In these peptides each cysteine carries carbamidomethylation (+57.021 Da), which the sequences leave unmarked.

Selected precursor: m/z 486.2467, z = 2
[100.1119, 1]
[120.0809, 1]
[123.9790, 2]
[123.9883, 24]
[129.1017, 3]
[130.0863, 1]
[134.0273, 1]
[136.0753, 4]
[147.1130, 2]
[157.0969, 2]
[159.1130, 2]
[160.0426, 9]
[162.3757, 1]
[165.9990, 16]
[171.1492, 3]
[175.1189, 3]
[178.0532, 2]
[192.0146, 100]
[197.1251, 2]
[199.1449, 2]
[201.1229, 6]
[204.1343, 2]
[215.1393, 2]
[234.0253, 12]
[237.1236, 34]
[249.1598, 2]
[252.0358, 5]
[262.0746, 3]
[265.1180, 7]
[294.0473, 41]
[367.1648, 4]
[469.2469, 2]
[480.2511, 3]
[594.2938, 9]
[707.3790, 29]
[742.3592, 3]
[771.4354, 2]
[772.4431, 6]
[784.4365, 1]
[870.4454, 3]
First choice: TYLNLM[+31.9898]GK
Estimated probability: 90%
PTMs: dioxidation on M6 | Theoretical neutral mass: 970.4794 Da | Intensity explained: 28% | Backbone bonds with an ion: 7 of 7 | From protein: Plakophilin-1 (Pkp1, P97350) | Taxon: Mus musculus | Measured neutral mass: 970.479 Da | Residues whose order the peaks leave open: none
Identified fragments:
[100.1119, 1] [?]
[120.0809, 1] [?]
[123.9790, 2] [?]
[123.9883, 24] [?]
[129.1017, 3] [y1-H2O]
[130.0863, 1] [y1-NH3]
[134.0273, 1] [?]
[136.0753, 4] [imm Y]
[147.1130, 2] [y1]
[157.0969, 2] [?]
[159.1130, 2] [?]
[160.0426, 9] [?]
[162.3757, 1] [?]
[165.9990, 16] [?]
[171.1492, 3] [?]
[175.1189, 3] [?]
[178.0532, 2] [?]
[192.0146, 100] [?]
[197.1251, 2] [?]
[199.1449, 2] [?]
[201.1229, 6] [?]
[204.1343, 2] [y2]
[215.1393, 2] [?]
[234.0253, 12] [?]
[237.1236, 34] [a2]
[249.1598, 2] [?]
[252.0358, 5] [?]
[262.0746, 3] [?]
[265.1180, 7] [b2]
[294.0473, 41] [?]
[367.1648, 4] [y3]
[469.2469, 2] [?]
[480.2511, 3] [y4]
[594.2938, 9] [y5]
[707.3790, 29] [y6]
[742.3592, 3] [?]
[771.4354, 2] [?]
[772.4431, 6] [?]
[784.4365, 1] [?]
[870.4454, 3] [y7]

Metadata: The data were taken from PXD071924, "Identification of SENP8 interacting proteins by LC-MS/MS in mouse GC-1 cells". Sampled organism(s): Mus musculus. Experimental condition: strain: GC-1 spermatogonial cell line; material: cell lysate; extract: anti-Flag immunoprecipitation, in-gel digest. Enzyme: trypsin. Instrument: Orbitrap Fusion Lumos. Peaks come from MaxQuant's processed lists, in which most multiply charged fragments are given as 1+.